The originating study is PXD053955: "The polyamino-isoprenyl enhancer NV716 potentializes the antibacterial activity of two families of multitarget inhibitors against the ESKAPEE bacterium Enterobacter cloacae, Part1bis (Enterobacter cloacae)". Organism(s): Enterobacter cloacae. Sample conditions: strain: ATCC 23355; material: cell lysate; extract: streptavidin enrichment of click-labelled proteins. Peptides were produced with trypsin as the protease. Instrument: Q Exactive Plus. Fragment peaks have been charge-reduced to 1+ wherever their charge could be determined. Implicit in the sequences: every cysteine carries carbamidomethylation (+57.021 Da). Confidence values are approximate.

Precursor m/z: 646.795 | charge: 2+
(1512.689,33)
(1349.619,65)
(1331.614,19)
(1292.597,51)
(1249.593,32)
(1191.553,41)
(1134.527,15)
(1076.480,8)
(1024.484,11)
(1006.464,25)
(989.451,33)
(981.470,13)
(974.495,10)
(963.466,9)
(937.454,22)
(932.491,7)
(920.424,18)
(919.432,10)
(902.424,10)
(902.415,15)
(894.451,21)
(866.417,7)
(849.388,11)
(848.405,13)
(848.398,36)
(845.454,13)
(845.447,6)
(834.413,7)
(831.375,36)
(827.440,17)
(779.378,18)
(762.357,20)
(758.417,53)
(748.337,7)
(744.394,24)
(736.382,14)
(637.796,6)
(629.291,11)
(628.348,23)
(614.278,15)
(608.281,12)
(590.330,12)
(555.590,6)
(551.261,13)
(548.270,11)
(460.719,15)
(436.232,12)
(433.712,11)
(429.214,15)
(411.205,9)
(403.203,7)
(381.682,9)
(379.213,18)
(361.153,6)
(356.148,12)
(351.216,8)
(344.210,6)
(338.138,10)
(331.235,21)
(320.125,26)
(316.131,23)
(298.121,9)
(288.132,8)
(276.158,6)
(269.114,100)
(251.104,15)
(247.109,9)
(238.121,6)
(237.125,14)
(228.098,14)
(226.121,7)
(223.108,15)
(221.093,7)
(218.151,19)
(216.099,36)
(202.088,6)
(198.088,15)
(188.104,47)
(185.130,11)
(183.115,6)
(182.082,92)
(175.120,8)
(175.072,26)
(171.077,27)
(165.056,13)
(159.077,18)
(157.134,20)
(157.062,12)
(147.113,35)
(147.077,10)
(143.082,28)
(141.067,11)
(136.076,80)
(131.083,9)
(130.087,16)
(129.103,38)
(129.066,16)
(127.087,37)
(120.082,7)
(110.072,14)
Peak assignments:
y2: 269.114
y1: 182.082
imm(Y): 136.076
parent: 1292.597
b9-H2O: 848.398
b11-H2O: 1006.464
b10: 937.454
b8-NH3: 762.357
a2: 157.134
b4: 379.213
b10-NH3: 920.424
b8: 779.378
y2-H2O: 251.104
b10-NH3++: 460.719
imm(H): 110.072
b6: 551.261
b5: 436.232
y3: 356.148
b7: 608.281
b9-NH3: 849.388
b9++: 433.712
b2: 185.130
b11: 1024.484
y3-H2O: 338.138
b10-H2O: 919.432
b8-NH3++: 381.682
a4: 351.216
b9: 866.417
parent-H2O++: 637.796
Top candidate: ALGHGDGK(+43.01)SASSY (prob. 90%)
Modifications: carbamylation on K8; Molecular formula: C53H81N17O21; Matched intensity: 35%; Cleavages seen: 10 of 12